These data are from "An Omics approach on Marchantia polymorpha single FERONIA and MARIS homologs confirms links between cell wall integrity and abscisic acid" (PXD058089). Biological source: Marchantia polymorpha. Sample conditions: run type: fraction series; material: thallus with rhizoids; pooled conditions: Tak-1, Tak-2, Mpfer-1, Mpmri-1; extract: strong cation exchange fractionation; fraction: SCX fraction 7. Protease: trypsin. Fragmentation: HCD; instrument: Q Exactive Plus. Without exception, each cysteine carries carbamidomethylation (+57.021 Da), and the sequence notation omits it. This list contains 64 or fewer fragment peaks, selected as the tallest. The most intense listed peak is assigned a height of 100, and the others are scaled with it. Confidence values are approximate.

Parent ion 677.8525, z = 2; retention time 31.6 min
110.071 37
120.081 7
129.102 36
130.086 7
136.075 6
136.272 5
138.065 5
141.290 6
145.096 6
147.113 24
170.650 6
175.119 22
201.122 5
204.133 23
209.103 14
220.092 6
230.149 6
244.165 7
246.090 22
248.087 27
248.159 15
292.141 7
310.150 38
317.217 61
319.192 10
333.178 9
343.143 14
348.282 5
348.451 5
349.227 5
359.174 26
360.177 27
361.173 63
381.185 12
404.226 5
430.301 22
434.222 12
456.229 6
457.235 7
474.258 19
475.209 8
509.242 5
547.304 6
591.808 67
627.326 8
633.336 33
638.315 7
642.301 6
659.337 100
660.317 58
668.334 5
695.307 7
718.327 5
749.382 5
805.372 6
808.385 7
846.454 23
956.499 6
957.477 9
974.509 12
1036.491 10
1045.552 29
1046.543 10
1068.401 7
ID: TAHAQGELLDATK, probability 99%
Mods: none
Chemical formula: C57H95N17O21
Calculated mass: 1353.6888 Da
Mass error: +1.2 ppm
Bonds covered: 11 of 12
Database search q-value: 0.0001
From protein: Uncharacterized protein (AXG93_900s1020, A0A176W237)
Location: 13-25
Residues whose order the peaks leave open: G6-E7
Identified fragments: 110.071 Imm-H, 129.102 y1-18, 130.086 y1-17, 145.096 a2, 147.113 y1, 230.149 y2-18, 248.159 y2, 292.141 b3-18, 310.150 b3, 319.192 y3, 381.185 b4, 434.222 y4, 509.242 b5, 547.304 y5, 591.808 y11^2+, 627.326 y12^2+, 695.307 b7, 808.385 b8, 846.454 y8, 956.499 y9-18, 957.477 y9-17, 974.509 y9, 1036.491 b10, 1045.552 y10